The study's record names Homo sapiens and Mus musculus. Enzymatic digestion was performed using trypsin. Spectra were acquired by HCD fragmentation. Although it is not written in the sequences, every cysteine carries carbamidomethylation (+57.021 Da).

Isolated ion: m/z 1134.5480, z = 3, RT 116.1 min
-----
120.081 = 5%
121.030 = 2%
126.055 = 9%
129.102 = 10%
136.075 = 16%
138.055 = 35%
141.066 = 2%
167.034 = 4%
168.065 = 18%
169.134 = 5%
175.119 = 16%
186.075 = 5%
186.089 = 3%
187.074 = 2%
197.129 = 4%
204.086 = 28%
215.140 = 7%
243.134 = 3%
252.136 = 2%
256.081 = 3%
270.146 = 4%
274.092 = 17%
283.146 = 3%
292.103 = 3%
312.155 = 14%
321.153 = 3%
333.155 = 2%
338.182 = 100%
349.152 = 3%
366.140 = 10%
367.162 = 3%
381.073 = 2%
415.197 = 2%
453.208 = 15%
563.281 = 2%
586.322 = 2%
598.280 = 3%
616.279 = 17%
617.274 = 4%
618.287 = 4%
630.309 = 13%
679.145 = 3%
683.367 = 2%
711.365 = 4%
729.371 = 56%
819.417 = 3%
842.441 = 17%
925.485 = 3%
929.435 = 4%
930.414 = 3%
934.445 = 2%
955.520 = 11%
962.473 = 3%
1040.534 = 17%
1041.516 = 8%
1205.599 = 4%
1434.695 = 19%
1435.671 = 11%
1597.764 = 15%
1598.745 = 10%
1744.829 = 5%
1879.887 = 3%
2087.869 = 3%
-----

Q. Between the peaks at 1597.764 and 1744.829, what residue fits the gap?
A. The spacing comes out at 147.065. That corresponds to phenylalanine (F), residue mass 147.068.

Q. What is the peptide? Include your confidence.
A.
1. IEGSDKVPVDPATYGQFYGGDSYIILYN(deam)YR: very high

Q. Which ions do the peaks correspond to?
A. F immonium = 120.081; Y immonium = 136.075; internal VP-28 = 169.134; y1 = 175.119; internal VP = 197.129; a2 = 215.140; b2 = 243.134; internal PAT-18 = 252.136; internal PAT = 270.146; internal PVD = 312.155; y2-17 = 321.153; internal GQF = 333.155; y2 = 338.182; internal YGQ = 349.152; y3 = 453.208; y4 = 616.279; internal PATYGQ = 618.287; b6 = 630.309; b7-18 = 711.365; b7 = 729.371; y6 = 842.441; b9 = 925.485; y7 = 955.520; b10 = 1040.534; y9 = 1205.599; y12 = 1434.695; y13 = 1597.764; y14 = 1744.829

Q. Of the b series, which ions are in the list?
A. b2, b6, b7, b9 and b10.

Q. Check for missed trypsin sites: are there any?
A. 1 skipped, after K6.

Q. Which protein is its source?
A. Gelsolin (GSN, Q3SX14, Bos taurus), residues 401 to 430.

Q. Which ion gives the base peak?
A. m/z 338.182 = y2; the last 2 residues (YR), charge 1+.